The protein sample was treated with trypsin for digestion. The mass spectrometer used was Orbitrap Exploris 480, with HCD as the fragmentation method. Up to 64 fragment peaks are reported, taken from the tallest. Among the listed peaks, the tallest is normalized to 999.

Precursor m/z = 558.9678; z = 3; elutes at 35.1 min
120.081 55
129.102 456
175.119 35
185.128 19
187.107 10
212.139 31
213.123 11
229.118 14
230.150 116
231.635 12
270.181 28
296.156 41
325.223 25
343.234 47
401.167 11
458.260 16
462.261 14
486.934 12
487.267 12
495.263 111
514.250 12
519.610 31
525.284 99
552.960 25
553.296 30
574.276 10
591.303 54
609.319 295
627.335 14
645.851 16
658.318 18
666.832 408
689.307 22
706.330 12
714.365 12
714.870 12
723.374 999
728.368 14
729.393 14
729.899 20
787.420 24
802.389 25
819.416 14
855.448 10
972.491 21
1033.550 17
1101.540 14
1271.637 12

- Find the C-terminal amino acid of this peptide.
  R, that is, arginine.

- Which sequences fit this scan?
  TKLDVEGILDEMRR - 99%

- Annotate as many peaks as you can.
  175.119: y1
462.261: y3
231.635: y3^2
591.303: y4
296.156: y4^2
706.330: y5
819.416: y6
495.263: y8^2
609.319: y10^2
666.832: y11^2
723.374: y12^2
787.420: y13^2
525.284: y13^3
230.150: b2
343.234: b3
458.260: b4
574.276: y4-17
689.307: y5-17
802.389: y6-17
972.491: y8-17
1101.540: y9-17
658.318: y11-17^2
714.365: y12-18^2
212.139: b2-18
213.123: b2-17
325.223: b3-18
552.960: precursor-18^3
553.296: precursor-17^3
229.118: int(LD)
401.167: int(DVEG)
714.870: y12-18^2 13C